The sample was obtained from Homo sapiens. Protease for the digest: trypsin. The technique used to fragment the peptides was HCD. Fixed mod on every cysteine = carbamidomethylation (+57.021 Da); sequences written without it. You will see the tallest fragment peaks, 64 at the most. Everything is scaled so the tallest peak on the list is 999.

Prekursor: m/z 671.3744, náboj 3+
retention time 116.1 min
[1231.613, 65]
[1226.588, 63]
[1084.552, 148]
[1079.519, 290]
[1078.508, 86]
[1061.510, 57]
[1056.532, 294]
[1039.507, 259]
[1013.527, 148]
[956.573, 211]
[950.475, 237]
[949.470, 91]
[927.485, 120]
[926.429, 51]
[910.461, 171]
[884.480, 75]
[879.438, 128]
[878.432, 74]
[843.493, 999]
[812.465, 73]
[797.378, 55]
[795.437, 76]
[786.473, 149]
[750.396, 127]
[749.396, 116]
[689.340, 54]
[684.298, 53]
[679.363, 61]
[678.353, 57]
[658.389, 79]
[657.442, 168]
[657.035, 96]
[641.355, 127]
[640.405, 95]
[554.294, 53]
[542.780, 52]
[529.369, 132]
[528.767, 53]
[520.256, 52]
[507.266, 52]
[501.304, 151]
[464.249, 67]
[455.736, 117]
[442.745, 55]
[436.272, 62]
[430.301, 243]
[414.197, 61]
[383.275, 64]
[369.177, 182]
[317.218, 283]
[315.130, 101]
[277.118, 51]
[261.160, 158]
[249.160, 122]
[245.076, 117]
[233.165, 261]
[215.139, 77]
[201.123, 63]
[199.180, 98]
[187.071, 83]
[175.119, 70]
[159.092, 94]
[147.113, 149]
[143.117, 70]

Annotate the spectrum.
147.113 [y1], 317.218 [y3], 430.301 [y4], 529.369 [y5], 786.473 [y7], 843.493 [y8], 956.573 [y9], 812.465 [b6], 927.485 [b7], 464.249 [b7^2+], 1056.532 [b8], 528.767 [b8^2+], 640.405 [y6-NH3], 795.437 [b6-NH3], 910.461 [b7-NH3], 455.736 [b7-NH3^2+], 1039.507 [b8-NH3], 520.256 [b8-NH3^2+], 187.071 [internal GE], 245.076 [internal DE], 315.130 [internal GEQ], 414.197 [internal GEQV]

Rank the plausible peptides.
(+43.01)-LLREEKDELGEQVLGLK - fairly confident, 85%; else LLREEK(+43.01)DELGEQVLGLK - doubtful, 15%
Localization is not certain.